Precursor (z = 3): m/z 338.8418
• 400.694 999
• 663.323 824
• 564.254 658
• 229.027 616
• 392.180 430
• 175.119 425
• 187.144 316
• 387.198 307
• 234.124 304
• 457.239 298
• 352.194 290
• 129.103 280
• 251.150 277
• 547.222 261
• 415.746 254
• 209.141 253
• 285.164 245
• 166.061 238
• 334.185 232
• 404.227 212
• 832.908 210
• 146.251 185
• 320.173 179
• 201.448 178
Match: TIHVC[+57.0215]QTR (confidence 99%)
Modified residues: carbamidomethylation on C5
Molecular formula: C41H71N15O13S
Theoretical neutral mass: 1013.5076 Da
Precursor mass error: -4.0 ppm
Explained intensity: 65%
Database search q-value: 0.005
Cleavage: one end was not made by the enzyme
Order not shown by the fragments: Q6-T7
Marked peaks: {"y1": 175.119, "a2": 187.144, "internal-IH": 251.150, "b3-18": 334.185, "b3": 352.194, "y3-17": 387.198, "y6-17^2": 392.180, "y6^2": 400.694, "y3": 404.227, "y7^2": 457.239, "y4-17": 547.222, "y4": 564.254, "y5": 663.323}

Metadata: The sample originates from Homo sapiens. The sample: material: frontal cortex; clinical group: Alzheimer's disease. Protease for the digest: trypsin. How were the spectra acquired? On Orbitrap Eclipse, using HCD.